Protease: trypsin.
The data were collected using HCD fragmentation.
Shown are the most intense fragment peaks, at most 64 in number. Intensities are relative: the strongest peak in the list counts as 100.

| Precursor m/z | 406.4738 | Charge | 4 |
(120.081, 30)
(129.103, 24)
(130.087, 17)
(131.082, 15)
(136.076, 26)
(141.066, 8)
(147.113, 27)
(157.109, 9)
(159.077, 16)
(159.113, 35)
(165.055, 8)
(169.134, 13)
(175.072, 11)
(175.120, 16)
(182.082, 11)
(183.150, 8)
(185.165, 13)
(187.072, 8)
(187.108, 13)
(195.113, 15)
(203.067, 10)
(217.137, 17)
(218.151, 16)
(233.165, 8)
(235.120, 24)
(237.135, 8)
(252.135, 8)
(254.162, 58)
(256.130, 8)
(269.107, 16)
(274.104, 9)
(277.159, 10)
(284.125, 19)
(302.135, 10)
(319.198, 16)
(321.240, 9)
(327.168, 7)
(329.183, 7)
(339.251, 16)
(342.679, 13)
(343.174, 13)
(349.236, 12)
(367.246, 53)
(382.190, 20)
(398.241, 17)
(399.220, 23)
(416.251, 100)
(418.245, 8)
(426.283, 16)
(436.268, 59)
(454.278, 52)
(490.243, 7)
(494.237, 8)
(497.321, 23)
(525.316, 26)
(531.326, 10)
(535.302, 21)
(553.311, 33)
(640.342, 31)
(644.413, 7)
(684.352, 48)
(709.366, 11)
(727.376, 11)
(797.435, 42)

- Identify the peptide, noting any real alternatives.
  1. RPISADSVIMHPTAK (prob. 0.99)

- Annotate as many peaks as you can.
  y1-H2O: 129.103
y1-NH3: 130.087
int(SA-CO): 131.082
int(SA-H2O): 141.066
y1: 147.113
int(SA): 159.077
int(SV-CO): 159.113
int(DS-CO): 175.072
b3-H2O^2+: 175.120
int(AD): 187.072
int(SV): 187.108
int(DS): 203.067
y2: 218.151
int(HP): 235.120
b2-NH3: 237.135
b2: 254.162
int(MH): 269.107
int(SAD): 274.104
y5^2+: 277.159
int(DSV-H2O): 284.125
int(DSV): 302.135
y3: 319.198
a3: 339.251
y6^2+: 342.679
b3-H2O: 349.236
b3: 367.246
int(IMH): 382.190
y4-H2O: 398.241
y7^2+: 399.220
y4: 416.251
a4: 426.283
b4-H2O: 436.268
b4: 454.278
a5: 497.321
b5: 525.316
y5-H2O: 535.302
y5: 553.311
b6: 640.342
y6: 684.352
b7-H2O: 709.366
b7: 727.376
y7: 797.435

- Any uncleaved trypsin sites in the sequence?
  It has none.

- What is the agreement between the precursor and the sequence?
  m/z calculated: 406.4725. Resulting error: +3.1 ppm.

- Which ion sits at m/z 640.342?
  The annotation at m/z 640.342 is b6, which stands for the first 6 residues (RPISAD), charge 1+.

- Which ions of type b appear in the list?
  b2, b3, b4, b5, b6 and b7.